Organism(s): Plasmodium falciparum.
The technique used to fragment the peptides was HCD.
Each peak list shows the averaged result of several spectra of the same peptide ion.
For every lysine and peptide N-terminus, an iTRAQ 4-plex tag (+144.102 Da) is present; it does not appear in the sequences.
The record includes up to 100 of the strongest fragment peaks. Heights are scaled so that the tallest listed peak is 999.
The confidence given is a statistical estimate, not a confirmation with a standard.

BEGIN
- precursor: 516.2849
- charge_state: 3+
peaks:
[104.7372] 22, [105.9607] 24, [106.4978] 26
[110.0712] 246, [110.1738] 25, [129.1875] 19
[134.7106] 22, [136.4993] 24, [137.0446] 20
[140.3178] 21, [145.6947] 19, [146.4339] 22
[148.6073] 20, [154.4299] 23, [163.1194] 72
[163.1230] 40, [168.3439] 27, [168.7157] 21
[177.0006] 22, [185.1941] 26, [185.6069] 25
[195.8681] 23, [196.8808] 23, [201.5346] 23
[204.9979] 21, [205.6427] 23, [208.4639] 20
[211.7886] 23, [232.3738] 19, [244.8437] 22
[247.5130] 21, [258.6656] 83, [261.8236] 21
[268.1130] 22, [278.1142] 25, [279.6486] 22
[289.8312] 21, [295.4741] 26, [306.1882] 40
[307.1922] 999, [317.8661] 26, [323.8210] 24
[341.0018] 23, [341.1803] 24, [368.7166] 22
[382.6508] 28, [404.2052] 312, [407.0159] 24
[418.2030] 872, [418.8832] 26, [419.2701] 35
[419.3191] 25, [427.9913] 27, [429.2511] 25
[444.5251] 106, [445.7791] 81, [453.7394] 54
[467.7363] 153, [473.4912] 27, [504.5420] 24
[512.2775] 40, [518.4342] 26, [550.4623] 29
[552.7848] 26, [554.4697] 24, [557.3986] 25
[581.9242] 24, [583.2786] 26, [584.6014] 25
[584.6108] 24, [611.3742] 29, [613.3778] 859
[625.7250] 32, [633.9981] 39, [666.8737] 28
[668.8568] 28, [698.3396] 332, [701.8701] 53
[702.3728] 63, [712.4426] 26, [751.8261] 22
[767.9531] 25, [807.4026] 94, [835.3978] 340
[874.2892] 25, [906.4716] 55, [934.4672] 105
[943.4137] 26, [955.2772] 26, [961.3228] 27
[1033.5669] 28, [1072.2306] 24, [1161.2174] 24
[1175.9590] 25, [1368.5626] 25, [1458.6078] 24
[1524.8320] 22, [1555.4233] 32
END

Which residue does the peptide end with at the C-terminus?
K, that is, lysine.

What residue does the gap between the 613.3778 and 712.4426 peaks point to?
The step is 99.0648; valine (V) has residue mass 99.0684 and matches it.

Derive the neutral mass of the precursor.
Applying (m/z − 1.00728) × 3 yields 1545.833 Da.

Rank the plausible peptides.
HMVGEHVPPQK, confident

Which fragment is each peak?
110.07 immonium H
258.67 y3++
307.19 y4++
418.20 b6++
419.27 y2
467.74 b7++
512.28 b3
613.38 y4
698.34 b5
712.44 y5
807.40 a6
835.40 b6
906.47 a7
934.47 b7

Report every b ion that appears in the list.
b3, b5, b6 and b7.

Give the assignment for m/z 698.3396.
That's b5 at m/z 698.3396, in other words the first 5 residues (HMVGE), charge 1+.

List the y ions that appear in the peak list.
y2, y3, y4 and y5.